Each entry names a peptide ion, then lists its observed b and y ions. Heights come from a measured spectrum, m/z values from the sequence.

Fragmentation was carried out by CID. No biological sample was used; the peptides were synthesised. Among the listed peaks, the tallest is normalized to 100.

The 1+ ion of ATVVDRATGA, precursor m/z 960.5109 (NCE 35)
371.229 3 b4
475.262 100 y5
486.256 7 b5
590.289 9 y6
642.357 41 b6
689.358 8 y7
713.394 11 b7
788.426 3 y8
814.442 19 b8
871.463 22 b9
889.474 67 y9

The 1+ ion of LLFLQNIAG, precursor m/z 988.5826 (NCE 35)
374.203 1 y4
487.328 2 b4
502.262 4 y5
615.386 8 b5
729.429 15 b6
762.414 5 y7
842.513 100 b7
913.551 59 b8

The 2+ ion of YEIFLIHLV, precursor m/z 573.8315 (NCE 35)
231.170 5 y2
293.113 81 b2
297.702 2 y5^2
368.229 43 y3
371.237 1 y6^2
406.197 30 b3
427.779 8 y7^2
458.750 8 b7^2
481.313 31 y4
492.300 7 y8^2
515.292 29 b8^2
553.266 24 b4
594.397 33 y5
666.350 21 b5
741.466 80 y6
779.434 37 b6
854.550 100 y7
916.493 14 b7
983.592 5 y8
1029.577 3 b8

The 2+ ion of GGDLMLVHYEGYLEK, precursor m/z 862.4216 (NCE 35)
276.155 4 y2
343.161 6 b4
389.239 4 y3
412.210 2 b8^2
451.219 1 y7^2
474.202 11 b5
493.742 2 b9^2
519.748 4 y8^2
552.303 3 y4
558.263 1 b10^2
569.282 7 y9^2
587.286 17 b6
609.324 19 y5
625.824 3 y10^2
668.306 7 b12^2
686.354 14 b7
691.345 12 y11^2
724.848 2 b13^2
738.367 17 y6
747.887 46 y12^2
789.369 2 b14^2
805.400 9 y13^2
823.413 43 b8
833.911 2 y14^2
901.430 36 y7
986.476 14 b9
1038.489 100 y8
1115.519 17 b10
1137.557 45 y9
1172.541 5 b11
1250.642 30 y10
1335.604 11 b12
1381.682 8 y11
1448.688 11 b13
1577.730 9 b14

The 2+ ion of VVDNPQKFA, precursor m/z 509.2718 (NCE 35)
199.144 17 b2
237.123 39 y2
247.142 1 y4^2
314.171 12 b3
352.690 1 y6^2
365.218 15 y3
391.214 25 b7^2
410.203 4 y7^2
428.214 20 b4
459.738 6 y8^2
464.748 100 b8^2
493.277 7 y4
525.267 2 b5
590.330 27 y5
653.325 19 b6
704.373 14 y6
781.420 81 b7
819.400 54 y7
918.468 3 y8
928.489 12 b8

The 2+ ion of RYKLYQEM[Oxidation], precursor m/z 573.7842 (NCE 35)
166.053 14 y1
295.096 29 y2
320.172 14 b2
423.154 14 y3
426.740 14 b6^2
448.267 50 b3
491.261 100 b7^2
495.734 14 y7^2
561.351 64 b4
586.218 14 y4
699.302 14 y5
724.414 64 b5
852.473 100 b6
981.515 57 b7

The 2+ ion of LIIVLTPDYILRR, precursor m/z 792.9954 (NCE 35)
227.175 4 b2
340.259 16 b3
418.243 1 y6^2
439.328 18 b4
466.769 4 y7^2
517.293 3 y8^2
552.412 8 b5
557.388 2 y4
573.835 6 y9^2
623.369 6 y10^2
653.460 13 b6
679.911 13 y11^2
705.940 1 b12^2
720.452 100 y5
736.453 4 y12^2
750.512 3 b7
835.478 2 y6
865.539 6 b8
932.531 16 y7
1028.603 2 b9
1033.579 12 y8
1146.663 8 y9
1245.731 3 y10
1410.872 13 b12

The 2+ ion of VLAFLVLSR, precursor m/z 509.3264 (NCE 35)
175.119 11 y1
213.160 30 b2
262.151 37 y2
284.197 18 b3
367.732 5 y6^2
375.235 33 y3
403.250 31 y7^2
431.265 36 b4
459.792 8 y8^2
474.303 51 y4
544.349 29 b5
587.388 43 y5
643.418 30 b6
734.456 33 y6
756.502 40 b7
805.493 100 y7
843.534 10 b8
918.577 2 y8

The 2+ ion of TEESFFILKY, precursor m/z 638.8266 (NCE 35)
182.081 6 y1
231.098 31 b2
310.176 60 y2
342.210 2 y5^2
360.140 11 b3
423.260 36 y3
447.172 8 b4
523.781 2 y8^2
536.344 24 y4
548.290 55 b9^2
588.303 2 y9^2
594.241 13 b5
683.413 28 y5
741.309 20 b6
830.481 13 y6
854.393 38 b7
917.513 29 y7
967.477 100 b8
1046.556 83 y8
1095.572 48 b9

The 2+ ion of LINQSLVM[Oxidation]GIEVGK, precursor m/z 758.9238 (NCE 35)
227.175 3 b2
303.203 12 y3
341.218 6 b3
432.245 36 y4
469.277 7 b4
524.789 1 y10^2
545.329 8 y5
556.309 11 b5
588.818 6 y11^2
602.351 30 y6
645.840 66 y12^2
669.393 16 b6
702.382 100 y13^2
749.386 78 y7
768.461 6 b7
848.455 55 y8
915.497 12 b8
961.539 30 y9
972.518 5 b9
1048.571 45 y10
1085.602 35 b10
1176.629 29 y11
1214.645 18 b11
1290.672 17 y12
1313.713 41 b12
1370.735 6 b13